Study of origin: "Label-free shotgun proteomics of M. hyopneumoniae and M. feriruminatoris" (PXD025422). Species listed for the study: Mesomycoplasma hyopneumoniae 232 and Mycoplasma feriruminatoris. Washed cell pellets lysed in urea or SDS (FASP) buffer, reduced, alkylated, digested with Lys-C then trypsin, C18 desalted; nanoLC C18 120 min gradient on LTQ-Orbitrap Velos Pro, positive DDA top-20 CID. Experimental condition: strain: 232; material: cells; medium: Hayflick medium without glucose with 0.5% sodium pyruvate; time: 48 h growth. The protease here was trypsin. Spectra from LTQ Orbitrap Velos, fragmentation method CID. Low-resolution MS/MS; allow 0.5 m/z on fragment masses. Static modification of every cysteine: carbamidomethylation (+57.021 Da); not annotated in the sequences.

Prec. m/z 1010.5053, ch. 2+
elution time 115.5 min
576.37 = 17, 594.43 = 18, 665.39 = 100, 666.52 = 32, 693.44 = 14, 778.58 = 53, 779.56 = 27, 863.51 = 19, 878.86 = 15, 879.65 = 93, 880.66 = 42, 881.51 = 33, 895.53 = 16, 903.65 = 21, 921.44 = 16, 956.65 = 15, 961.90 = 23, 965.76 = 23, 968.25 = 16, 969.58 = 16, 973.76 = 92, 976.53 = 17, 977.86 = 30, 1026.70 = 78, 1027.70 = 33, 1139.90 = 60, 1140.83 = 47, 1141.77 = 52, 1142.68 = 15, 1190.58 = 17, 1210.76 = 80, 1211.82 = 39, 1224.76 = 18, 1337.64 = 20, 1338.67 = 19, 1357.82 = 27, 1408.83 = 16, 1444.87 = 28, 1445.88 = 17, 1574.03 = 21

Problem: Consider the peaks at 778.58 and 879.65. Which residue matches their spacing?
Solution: A gap of 101.07 fits threonine (T), residue mass 101.05.

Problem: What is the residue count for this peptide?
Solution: The peptide is 18 residues long.

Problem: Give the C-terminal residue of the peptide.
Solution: Lysine (K)

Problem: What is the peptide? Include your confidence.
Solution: AVEM[Oxidation]ESFALFTIANYLGK (99%)

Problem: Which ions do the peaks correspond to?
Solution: 594.43 y5; 665.39 y6; 778.58 y7; 879.65 y8; 1026.70 y9; 1139.90 y10; 1210.76 y11; 1357.82 y12; 1444.87 y13; 1574.03 y14; 576.37 b5; 1141.77 b10; 863.51 b8-H2O; 976.53 b9-H2O; 1224.76 b11-H2O; 1337.64 b12-H2O; 1408.83 b13-H2O; 666.52 y6 13C; 779.56 y7 13C; 880.66 y8 13C; 1027.70 y9 13C; 1140.83 y10 13C; 1142.68 b10 13C; 1211.82 y11 13C; 1338.67 b12-H2O 13C; 1445.88 y13 13C

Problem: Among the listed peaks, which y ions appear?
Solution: y5, y6, y7, y8, y9, y10, y11, y12, y13 and y14.

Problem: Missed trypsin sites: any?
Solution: Missed cleavages: none.